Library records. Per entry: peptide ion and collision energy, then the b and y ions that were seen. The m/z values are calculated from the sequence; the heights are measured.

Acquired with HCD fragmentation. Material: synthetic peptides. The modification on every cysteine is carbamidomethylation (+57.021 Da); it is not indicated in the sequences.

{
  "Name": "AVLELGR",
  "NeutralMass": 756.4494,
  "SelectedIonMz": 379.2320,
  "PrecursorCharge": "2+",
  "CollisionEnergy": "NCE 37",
  "peakList": [[171.113, 430, "b(2)"], [175.119, 859, "y(1)"], [232.140, 200, "y(2)"], [284.197, 20, "b(3)"], [345.224, 899, "y(3)"], [474.267, 659, "y(4)"], [587.351, 999, "y(5)"], [686.420, 40, "y(6)"]]
}

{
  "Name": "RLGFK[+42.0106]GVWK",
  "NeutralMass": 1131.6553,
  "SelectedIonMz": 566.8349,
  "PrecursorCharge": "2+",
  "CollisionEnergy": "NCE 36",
  "peakList": [[147.113, 450, "y(1)"], [270.192, 20, "b(2)"], [322.698, 100, "b(5)^2"], [333.192, 519, "y(2)"], [351.208, 130, "b(6)^2"], [432.261, 30, "y(3)"], [474.282, 60, "b(4)"], [489.282, 50, "y(4)"], [493.782, 170, "b(8)^2"], [644.388, 210, "b(5)"], [659.388, 30, "y(5)"], [701.409, 719, "b(6)"], [800.478, 999, "b(7)"], [863.477, 40, "y(7)"], [976.561, 20, "y(8)"], [986.557, 330, "b(8)"]]
}

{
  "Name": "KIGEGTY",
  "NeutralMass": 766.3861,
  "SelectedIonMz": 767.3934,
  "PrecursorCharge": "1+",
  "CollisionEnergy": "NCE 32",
  "peakList": [[182.081, 832, "y(1)"], [242.186, 370, "b(2)"], [283.129, 758, "y(2)"], [299.208, 462, "b(3)"], [340.150, 740, "y(3)"], [428.250, 888, "b(4)"], [485.272, 444, "b(5)"], [526.214, 795, "y(5)"], [586.320, 999, "b(6)"], [639.298, 851, "y(6)"]]
}

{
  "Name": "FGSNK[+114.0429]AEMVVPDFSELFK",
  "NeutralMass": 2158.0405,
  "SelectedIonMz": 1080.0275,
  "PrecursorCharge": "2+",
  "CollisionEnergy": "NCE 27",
  "peakList": [[147.113, 20, "y(1)"], [294.181, 50, "y(2)"], [407.265, 50, "y(3)"], [536.308, 40, "y(4)"], [623.340, 50, "y(5)"], [648.310, 220, "b(5)"], [719.347, 170, "b(6)"], [770.408, 120, "y(6)"], [848.390, 140, "b(7)"], [877.445, 30, "y(14)^2"], [885.435, 30, "y(7)"], [977.983, 30, "y(16)^2"], [979.430, 120, "b(8)"], [982.488, 999, "y(8)"], [1006.493, 30, "y(17)^2"], [1078.499, 310, "b(9)"], [1081.556, 430, "y(9)"], [1177.567, 440, "b(10)"], [1180.625, 200, "y(10)"], [1311.665, 220, "y(11)"], [1440.708, 170, "y(12)"], [1511.745, 230, "y(13)"]]
}

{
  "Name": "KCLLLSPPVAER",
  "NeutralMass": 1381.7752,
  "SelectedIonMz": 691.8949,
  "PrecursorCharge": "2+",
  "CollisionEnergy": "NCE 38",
  "peakList": [[175.119, 310, "y(1)"], [289.133, 210, "b(2)"], [304.162, 20, "y(2)"], [334.690, 20, "y(6)^2"], [375.199, 50, "y(3)"], [402.217, 150, "b(3)"], [474.267, 20, "y(4)"], [515.301, 110, "b(4)"], [571.320, 130, "y(5)"], [628.385, 40, "b(5)"], [668.373, 949, "y(6)"], [715.417, 30, "b(6)"], [755.405, 999, "y(7)"], [868.489, 879, "y(8)"], [981.573, 559, "y(9)"], [1094.657, 519, "y(10)"], [1254.688, 320, "y(11)"]]
}

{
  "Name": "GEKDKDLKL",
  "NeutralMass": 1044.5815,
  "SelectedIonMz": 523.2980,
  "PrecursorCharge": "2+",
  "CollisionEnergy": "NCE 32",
  "peakList": [[132.102, 100, "y(1)"], [187.071, 160, "b(2)"], [260.197, 460, "y(2)"], [315.166, 30, "b(3)"], [337.161, 10, "b(6)^2"], [373.281, 320, "y(3)"], [393.703, 30, "b(7)^2"], [430.193, 240, "b(4)"], [430.266, 320, "y(7)^2"], [457.751, 999, "b(8)^2"], [488.308, 60, "y(4)"], [494.787, 60, "y(8)^2"], [558.288, 130, "b(5)"], [616.403, 140, "y(5)"], [673.315, 490, "b(6)"], [731.430, 290, "y(6)"], [786.399, 509, "b(7)"], [859.525, 190, "y(7)"], [914.494, 50, "b(8)"]]
}

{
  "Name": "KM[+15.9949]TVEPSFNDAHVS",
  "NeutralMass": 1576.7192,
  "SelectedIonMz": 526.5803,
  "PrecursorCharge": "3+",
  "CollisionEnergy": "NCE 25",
  "peakList": [[106.050, 80, "y(1)"], [205.118, 50, "y(2)"], [276.138, 40, "b(2)"], [303.152, 80, "b(5)^2"], [321.646, 70, "y(6)^2"], [342.177, 110, "y(3)"], [351.678, 130, "b(6)^2"], [377.185, 30, "b(3)"], [395.180, 290, "y(7)^2"], [413.214, 160, "y(4)"], [476.254, 260, "b(4)"], [487.222, 949, "y(9)^2"], [528.241, 220, "y(5)"], [605.296, 999, "b(5)"], [642.284, 739, "y(6)"], [789.381, 769, "b(7)"], [876.385, 170, "y(8)"], [936.450, 60, "b(8)"], [973.437, 150, "y(9)"]]
}

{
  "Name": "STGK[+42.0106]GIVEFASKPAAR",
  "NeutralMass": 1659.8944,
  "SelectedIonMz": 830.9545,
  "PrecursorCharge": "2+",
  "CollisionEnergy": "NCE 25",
  "peakList": [[175.119, 100, "y(1)"], [189.087, 30, "b(2)"], [414.246, 669, "y(4)"], [416.214, 190, "b(4)"], [473.235, 80, "b(5)"], [542.341, 110, "y(5)"], [586.320, 160, "b(6)"], [623.351, 250, "y(12)^2"], [629.373, 230, "y(6)"], [685.388, 130, "b(7)"], [700.410, 250, "y(7)"], [708.404, 200, "y(13)^2"], [736.915, 629, "y(14)^2"], [787.438, 100, "y(15)^2"], [814.430, 170, "b(8)"], [847.478, 470, "y(8)"], [961.499, 90, "b(9)"], [976.521, 639, "y(9)"], [1032.536, 50, "b(10)"], [1075.589, 999, "y(10)"], [1119.568, 100, "b(11)"], [1188.674, 130, "y(11)"], [1245.695, 559, "y(12)"], [1247.663, 170, "b(12)"]]
}

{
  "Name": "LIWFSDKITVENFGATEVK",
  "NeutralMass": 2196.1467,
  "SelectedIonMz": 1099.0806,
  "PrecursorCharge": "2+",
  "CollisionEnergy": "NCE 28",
  "peakList": [[227.175, 111, "b(2)"], [246.181, 259, "y(2)"], [375.224, 74, "y(3)"], [413.255, 333, "b(3)"], [476.271, 259, "y(4)"], [547.309, 74, "y(5)"], [560.323, 185, "b(4)"], [604.330, 296, "y(6)"], [647.355, 74, "b(5)"], [723.885, 74, "b(12)^2"], [751.398, 222, "y(7)"], [762.382, 185, "b(6)"], [819.423, 259, "y(15)^2"], [825.930, 370, "b(14)^2"], [865.441, 259, "y(8)"], [890.477, 259, "b(7)"], [892.957, 444, "y(16)^2"], [985.997, 999, "y(17)^2"], [994.484, 444, "y(9)"], [1003.561, 666, "b(8)"], [1042.539, 74, "y(18)^2"], [1093.552, 259, "y(10)"], [1104.609, 185, "b(9)"], [1194.600, 888, "y(11)"], [1203.677, 185, "b(10)"], [1307.684, 518, "y(12)"], [1332.720, 74, "b(11)"], [1435.779, 185, "y(13)"], [1550.806, 74, "y(14)"], [1637.838, 111, "y(15)"]]
}

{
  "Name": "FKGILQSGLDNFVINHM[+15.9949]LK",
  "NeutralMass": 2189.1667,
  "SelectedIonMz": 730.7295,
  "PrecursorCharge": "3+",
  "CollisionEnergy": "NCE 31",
  "peakList": [[147.113, 466, "y(1)"], [260.197, 133, "y(2)"], [276.171, 599, "b(2)"], [333.192, 200, "b(3)"], [386.213, 200, "y(6)^2"], [407.232, 200, "y(3)"], [435.747, 133, "y(7)^2"], [446.276, 133, "b(4)"], [544.291, 333, "y(4)"], [559.360, 133, "b(5)"], [566.303, 133, "y(9)^2"], [587.317, 266, "b(11)^2"], [658.334, 866, "y(5)"], [660.851, 266, "b(12)^2"], [708.869, 200, "y(12)^2"], [710.385, 133, "b(13)^2"], [752.385, 266, "y(13)^2"], [771.418, 866, "y(6)"], [816.414, 266, "y(14)^2"], [831.472, 133, "b(8)"], [870.487, 799, "y(7)"], [872.956, 599, "y(15)^2"], [958.009, 999, "y(17)^2"], [1017.555, 266, "y(8)"], [1059.583, 133, "b(10)"], [1131.598, 133, "y(9)"], [1173.626, 400, "b(11)"], [1246.625, 133, "y(10)"], [1320.695, 266, "b(12)"]]
}

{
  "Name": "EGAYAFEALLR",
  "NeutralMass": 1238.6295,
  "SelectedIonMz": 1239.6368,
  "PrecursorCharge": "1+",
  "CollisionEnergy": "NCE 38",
  "peakList": [[175.119, 999, "y(1)"], [187.071, 210, "b(2)"], [258.108, 669, "b(3)"], [288.203, 190, "y(2)"], [401.287, 150, "y(3)"], [421.172, 230, "b(4)"], [472.324, 629, "y(4)"], [492.209, 280, "b(5)"], [601.367, 80, "y(5)"], [639.277, 150, "b(6)"], [748.435, 70, "y(6)"], [768.320, 80, "b(7)"], [819.472, 60, "y(7)"], [839.357, 90, "b(8)"], [952.441, 20, "b(9)"], [982.536, 40, "y(8)"], [1053.573, 30, "y(9)"], [1110.594, 170, "y(10)"]]
}

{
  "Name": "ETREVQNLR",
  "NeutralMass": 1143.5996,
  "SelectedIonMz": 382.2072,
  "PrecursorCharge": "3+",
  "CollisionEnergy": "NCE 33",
  "peakList": [[175.119, 757, "y(1)"], [288.203, 471, "y(2)"], [308.158, 29, "b(5)^2"], [387.199, 157, "b(3)"], [402.246, 999, "y(3)"], [457.762, 114, "y(7)^2"], [508.286, 214, "y(8)^2"], [516.241, 214, "b(4)"], [530.305, 471, "y(4)"], [615.310, 171, "b(5)"], [629.373, 43, "y(5)"], [743.368, 29, "b(6)"], [758.416, 43, "y(6)"]]
}

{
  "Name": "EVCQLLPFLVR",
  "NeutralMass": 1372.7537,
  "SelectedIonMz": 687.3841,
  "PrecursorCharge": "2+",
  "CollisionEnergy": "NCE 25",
  "peakList": [[175.119, 50, "y(1)"], [229.118, 40, "b(2)"], [274.187, 40, "y(2)"], [387.271, 30, "y(3)"], [389.149, 60, "b(3)"], [517.208, 50, "b(4)"], [534.340, 20, "y(4)"], [573.329, 310, "y(9)^2"], [630.292, 170, "b(5)"], [631.393, 999, "y(5)"], [743.376, 100, "b(6)"], [744.477, 490, "y(6)"], [857.561, 260, "y(7)"], [985.619, 190, "y(8)"], [1145.650, 80, "y(9)"]]
}